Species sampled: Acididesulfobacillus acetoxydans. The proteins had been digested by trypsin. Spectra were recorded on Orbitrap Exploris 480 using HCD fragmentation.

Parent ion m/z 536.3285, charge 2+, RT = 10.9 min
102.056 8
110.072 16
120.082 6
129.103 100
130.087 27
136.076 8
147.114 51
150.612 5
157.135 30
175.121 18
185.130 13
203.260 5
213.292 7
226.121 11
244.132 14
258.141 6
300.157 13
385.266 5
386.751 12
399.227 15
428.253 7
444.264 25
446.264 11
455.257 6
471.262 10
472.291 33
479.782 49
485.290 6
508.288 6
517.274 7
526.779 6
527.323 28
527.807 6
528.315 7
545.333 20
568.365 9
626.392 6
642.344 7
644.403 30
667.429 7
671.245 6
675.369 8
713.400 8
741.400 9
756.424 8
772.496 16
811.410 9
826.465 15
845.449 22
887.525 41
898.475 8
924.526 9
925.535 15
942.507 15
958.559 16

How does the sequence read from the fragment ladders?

Converting the precursor at m/z 536.3285 (2+) to neutral mass gives 1070.642 Da.

Beginning at water plus a proton (19.018), read the y ions from the C-terminus:
y1 147.114: +128.096 = K
y? 446.264: +299.150 = perhaps L/I + W (order unknown)
y? 545.333: +99.069 = V
y? 644.403: +99.070 = V
y? 772.496: +128.093 = K
y? 887.525: +115.029 = D
y? 958.559: +71.034 = A
Delta (MH+ - last y): 113.09 = L/I

b fragments, read from the N-terminus, starting with one proton (1.007):
b2 185.130: +184.123 = perhaps A + L/I (order unknown)
b3 300.157: +115.027 = D
b4 428.253: +128.096 = K
b5 527.323: +99.070 = V
b6 626.392: +99.069 = V
b8 826.465: +200.073 = perhaps A + E, or C + P (order unknown)
b9 925.535: +99.070 = V
(MH+ - H2O) less the final b ion: 128.10 = K

Reading, N- to C-terminus: LADKVV<200.073>VK (unresolved stretches are given as masses). L = Leu or Ile.

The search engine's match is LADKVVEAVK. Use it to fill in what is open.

Gap 200.073 -> EA (200.080)
Calculated mass 1070.634 Da; observed 1070.642 Da.

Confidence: 0.99
Fragment annotation: 102.056 imm(E), 129.103 y1-18, 130.087 y1-17, 147.114 y1, 157.135 a2, 185.130 b2, 244.132 internal DK, 300.157 b3, 386.751 y7^2, 399.227 internal VVEA, 428.253 b4, 444.264 y8^2, 446.264 y4, 479.782 y9^2, 527.323 b5, 527.807 precursor-17^2, 545.333 y5, 626.392 b6, 644.403 y6, 772.496 y7, 826.465 b8, 887.525 y8, 925.535 b9, 958.559 y9